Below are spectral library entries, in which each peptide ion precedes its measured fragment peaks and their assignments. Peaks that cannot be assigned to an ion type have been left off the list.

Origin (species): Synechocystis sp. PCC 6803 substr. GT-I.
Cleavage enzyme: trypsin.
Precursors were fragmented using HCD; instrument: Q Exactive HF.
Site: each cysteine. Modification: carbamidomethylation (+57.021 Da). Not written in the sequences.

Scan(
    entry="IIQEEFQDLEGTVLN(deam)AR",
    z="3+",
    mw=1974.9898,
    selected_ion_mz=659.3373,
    peaks={175.119: (127, "y1"), 199.181: (299, "a2"), 227.176: (195, "b2"), 246.156: (999, "y2"), 355.234: (132, "b3"), 361.183: (310, "y3"), 387.151: (136, "internal QEE"), 391.162: (57, "internal FQD"), 474.267: (571, "y4"), 484.276: (44, "b4"), 573.335: (179, "y5"), 613.320: (142, "b5"), 674.384: (81, "y6"), 713.391: (57, "y7-H2O"), 731.404: (717, "y7"), 760.383: (44, "b6"), 842.438: (140, "y8-H2O"), 860.448: (420, "y8"), 1003.476: (287, "b8"), 1088.559: (65, "y10")}
)
Confidence in the match: confident, 99%